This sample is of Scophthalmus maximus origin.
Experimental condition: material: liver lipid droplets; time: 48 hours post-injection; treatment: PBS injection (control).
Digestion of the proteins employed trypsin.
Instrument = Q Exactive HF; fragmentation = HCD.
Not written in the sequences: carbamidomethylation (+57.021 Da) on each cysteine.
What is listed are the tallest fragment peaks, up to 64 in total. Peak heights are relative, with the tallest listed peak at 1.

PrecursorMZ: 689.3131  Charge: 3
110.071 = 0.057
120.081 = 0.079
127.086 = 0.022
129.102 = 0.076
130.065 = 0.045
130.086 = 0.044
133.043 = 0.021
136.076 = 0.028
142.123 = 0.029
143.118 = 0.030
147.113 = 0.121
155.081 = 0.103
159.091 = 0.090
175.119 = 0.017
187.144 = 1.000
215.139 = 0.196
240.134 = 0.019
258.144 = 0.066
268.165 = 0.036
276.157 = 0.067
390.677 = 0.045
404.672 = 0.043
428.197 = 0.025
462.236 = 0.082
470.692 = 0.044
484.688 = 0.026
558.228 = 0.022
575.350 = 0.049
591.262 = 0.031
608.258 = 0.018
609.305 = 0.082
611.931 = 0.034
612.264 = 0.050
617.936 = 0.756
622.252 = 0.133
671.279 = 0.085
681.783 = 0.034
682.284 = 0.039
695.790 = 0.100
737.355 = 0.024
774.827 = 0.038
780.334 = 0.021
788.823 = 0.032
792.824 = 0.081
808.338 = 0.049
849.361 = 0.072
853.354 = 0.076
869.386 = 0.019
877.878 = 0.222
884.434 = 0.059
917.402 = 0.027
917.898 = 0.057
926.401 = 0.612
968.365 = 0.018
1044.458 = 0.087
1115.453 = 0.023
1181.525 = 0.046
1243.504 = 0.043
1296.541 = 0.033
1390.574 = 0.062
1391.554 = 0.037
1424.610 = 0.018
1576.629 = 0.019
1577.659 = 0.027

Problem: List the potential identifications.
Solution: TIPGLCQDHCFQFWEK
Est. probability: 0.99

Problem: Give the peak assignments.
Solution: imm(H) = 110.071; imm(F) = 120.081; int. PG-CO = 127.086; y(1)-H2O = 129.102; y(1)-NH3 = 130.086; imm(C(cam)) = 133.043; y(1) = 147.113; int. PG = 155.081; imm(W) = 159.091; a(2) = 187.144; b(2) = 215.139; y(2)-H2O = 258.144; int. IPG = 268.165; y(2) = 276.157; int. PGLC = 428.197; y(3) = 462.236; y(8)++ = 591.262; y(4) = 609.305; y(14)+++ = 617.936; int. PGLCQD = 671.279; y(5) = 737.355; y(11)++ = 792.824; y(12)++ = 849.361; y(13)++ = 877.878; y(6) = 884.434; y(14)-H2O++ = 917.402; y(14)-NH3++ = 917.898; y(14)++ = 926.401; y(7) = 1044.458; y(8) = 1181.525; y(9) = 1296.541; y(10) = 1424.610